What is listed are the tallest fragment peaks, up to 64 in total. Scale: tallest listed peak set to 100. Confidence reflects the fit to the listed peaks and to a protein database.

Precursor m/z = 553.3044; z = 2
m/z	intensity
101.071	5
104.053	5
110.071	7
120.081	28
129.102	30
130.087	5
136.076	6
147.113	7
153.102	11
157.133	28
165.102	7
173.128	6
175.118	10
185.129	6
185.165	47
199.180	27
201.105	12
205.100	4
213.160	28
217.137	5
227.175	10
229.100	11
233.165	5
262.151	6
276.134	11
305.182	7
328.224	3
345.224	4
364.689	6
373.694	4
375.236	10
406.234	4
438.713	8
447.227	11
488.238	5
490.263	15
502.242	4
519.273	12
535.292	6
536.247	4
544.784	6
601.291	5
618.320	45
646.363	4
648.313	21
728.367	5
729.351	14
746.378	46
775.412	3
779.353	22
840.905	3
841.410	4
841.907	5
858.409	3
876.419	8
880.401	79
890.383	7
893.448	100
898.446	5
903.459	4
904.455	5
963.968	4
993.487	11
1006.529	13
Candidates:
  VLFQQDLSR (confidence 75%)
  VLFQQDISR (confidence 25%)
The I/L forms fit the peaks equally well.
Fragment annotation under the best match: 101.071 (Q immonium) | 120.081 (F immonium) | 175.118 (y1+) | 185.165 (a2+) | 213.160 (b2+) | 262.151 (y2+) | 276.134 (internal FQ) | 364.689 (y6-H2O++) | 373.694 (y6++) | 375.236 (y3+) | 438.713 (y7-NH3++) | 447.227 (y7++) | 490.263 (y4+) | 601.291 (y5-NH3+) | 618.320 (y5+) | 728.367 (y6-H2O+) | 729.351 (y6-NH3+) | 746.378 (y6+) | 876.419 (y7-NH3+) | 893.448 (y7+) | 1006.529 (y8+)

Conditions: Origin (species): Akkermansia muciniphila ATCC BAA-835. Sample details: strain: MucT (ATCC BAA-835); material: cells; medium: basal medium; treatment: vehicle control; time: 21 h. The sample was digested using trypsin. Fragmentation by HCD; spectra measured on Orbitrap Exploris 480.